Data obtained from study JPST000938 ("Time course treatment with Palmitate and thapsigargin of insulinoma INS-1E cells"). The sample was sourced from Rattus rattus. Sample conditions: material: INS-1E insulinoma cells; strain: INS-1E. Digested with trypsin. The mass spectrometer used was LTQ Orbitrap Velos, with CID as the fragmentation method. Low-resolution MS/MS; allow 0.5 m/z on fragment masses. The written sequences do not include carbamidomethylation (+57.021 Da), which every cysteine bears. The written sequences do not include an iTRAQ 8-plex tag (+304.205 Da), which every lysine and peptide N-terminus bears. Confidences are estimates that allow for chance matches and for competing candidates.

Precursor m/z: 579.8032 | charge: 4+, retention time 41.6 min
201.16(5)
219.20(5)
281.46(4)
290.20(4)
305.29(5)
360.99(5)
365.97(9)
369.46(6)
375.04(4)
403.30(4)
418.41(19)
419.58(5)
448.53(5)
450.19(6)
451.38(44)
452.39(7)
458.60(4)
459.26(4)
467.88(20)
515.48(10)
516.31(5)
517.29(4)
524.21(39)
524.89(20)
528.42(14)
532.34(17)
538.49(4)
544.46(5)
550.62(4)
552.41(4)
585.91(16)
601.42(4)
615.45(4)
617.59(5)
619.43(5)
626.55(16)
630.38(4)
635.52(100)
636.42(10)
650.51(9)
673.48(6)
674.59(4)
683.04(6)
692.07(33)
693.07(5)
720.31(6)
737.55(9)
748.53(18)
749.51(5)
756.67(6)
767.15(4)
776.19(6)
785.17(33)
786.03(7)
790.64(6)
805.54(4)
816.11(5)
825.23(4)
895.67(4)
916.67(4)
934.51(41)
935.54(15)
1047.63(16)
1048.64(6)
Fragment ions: 418.41 is b_1, 419.58 is b_1 isotope, 451.38 is y_1, 452.39 is y_1 isotope, 467.88 is b_6 2+, 515.48 is b_2-NH3 or b_7-H2O 2+, 528.42 is y_7 2+, 532.34 is b_2, 585.91 is y_8 2+, 601.42 is b_3-H2O, 619.43 is b_3, 626.55 is y_9-H2O 2+, 635.52 is y_9 2+, 650.51 is y_3, 692.07 is y_10 2+, 737.55 is y_4, 748.53 is b_4, 749.51 is b_4 isotope, 756.67 is y_11 2+, 785.17 is y_12 2+, 790.64 is b_12 2+, 805.54 is b_5, 895.67 is y_6, 934.51 is b_6, 935.54 is b_6 isotope, 1047.63 is b_7, 1048.64 is b_7 isotope
First choice: LNSEGELVDCGTSAQK
Probability correct: 99%
Close rivals: none close
Precursor mass error: -2.2 ppm
Cleavages seen: 13 of 15
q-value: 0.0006
Order taken from the database: G11-T12, A14-Q15